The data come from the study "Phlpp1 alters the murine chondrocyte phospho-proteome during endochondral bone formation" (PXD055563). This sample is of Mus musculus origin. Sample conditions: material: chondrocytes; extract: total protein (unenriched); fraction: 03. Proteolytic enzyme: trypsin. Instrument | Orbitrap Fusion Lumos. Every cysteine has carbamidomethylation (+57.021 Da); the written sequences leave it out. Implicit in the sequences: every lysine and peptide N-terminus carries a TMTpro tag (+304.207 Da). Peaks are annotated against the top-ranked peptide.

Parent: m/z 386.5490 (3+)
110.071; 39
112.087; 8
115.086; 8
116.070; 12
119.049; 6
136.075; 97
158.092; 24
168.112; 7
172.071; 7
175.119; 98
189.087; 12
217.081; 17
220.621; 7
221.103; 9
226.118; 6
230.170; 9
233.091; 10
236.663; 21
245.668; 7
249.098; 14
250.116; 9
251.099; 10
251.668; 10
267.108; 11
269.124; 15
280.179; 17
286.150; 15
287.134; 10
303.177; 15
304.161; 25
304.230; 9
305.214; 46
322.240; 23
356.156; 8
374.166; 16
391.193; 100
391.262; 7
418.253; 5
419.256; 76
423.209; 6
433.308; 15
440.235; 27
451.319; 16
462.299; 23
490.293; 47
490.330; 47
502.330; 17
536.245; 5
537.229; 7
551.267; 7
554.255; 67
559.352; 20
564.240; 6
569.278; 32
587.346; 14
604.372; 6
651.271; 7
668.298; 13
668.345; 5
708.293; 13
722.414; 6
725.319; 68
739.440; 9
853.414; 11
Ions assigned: imm H (110.071), imm R-NH3 (112.087), y1-NH3 (158.092), y1 (175.119), y3²⁺ (220.621), y2-NH3 (286.150), y2 (303.177), whole tag (305.214), a1 (391.262), b1 (419.256), y3-NH3 (423.209), y3 (440.235), a2 (462.299), b2 (490.293), y4-H2O (551.267), y4 (569.278), y5 (668.345)
Peptide call: NAVEHQR, almost certain, 99%
Mods: only the fixed ones
Monoisotopic mass: 1156.6274 Da
Backbone bonds with an ion: 6 of 6
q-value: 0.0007
Protein match: Kinectin (Ktn1, Q61595)
Residues: 996-1002
Organism: Mus musculus